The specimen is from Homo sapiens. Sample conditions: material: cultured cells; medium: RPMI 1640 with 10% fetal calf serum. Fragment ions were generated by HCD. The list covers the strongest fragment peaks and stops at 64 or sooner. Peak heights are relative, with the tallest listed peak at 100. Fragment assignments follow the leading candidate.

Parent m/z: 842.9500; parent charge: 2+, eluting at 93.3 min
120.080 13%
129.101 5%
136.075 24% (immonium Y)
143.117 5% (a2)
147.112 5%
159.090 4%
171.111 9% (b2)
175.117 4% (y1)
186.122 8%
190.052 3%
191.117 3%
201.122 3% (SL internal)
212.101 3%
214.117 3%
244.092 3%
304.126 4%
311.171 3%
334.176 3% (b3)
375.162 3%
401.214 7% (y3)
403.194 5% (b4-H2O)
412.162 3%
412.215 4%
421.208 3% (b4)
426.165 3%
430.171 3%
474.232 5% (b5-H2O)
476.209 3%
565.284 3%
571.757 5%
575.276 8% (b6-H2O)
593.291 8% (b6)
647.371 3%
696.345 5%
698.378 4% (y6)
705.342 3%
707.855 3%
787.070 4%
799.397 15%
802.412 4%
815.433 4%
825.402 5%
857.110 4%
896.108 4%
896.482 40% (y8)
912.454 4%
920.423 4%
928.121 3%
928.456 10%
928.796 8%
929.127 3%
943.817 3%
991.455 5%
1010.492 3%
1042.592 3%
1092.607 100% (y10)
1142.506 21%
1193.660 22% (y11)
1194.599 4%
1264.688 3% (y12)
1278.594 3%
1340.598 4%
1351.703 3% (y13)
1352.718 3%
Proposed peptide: AVYSATPVPTPSLPER [99%]
PTMs: none | Molecular formula: C76H121N19O24 | Mass error: +1.3 ppm | Intensity explained: 54% | Cleavages seen: 9 of 15 | Protein's organism: Homo sapiens | Order taken from the database: A1-V2, P7-V8, P9-T10, P11-L13, P14-E15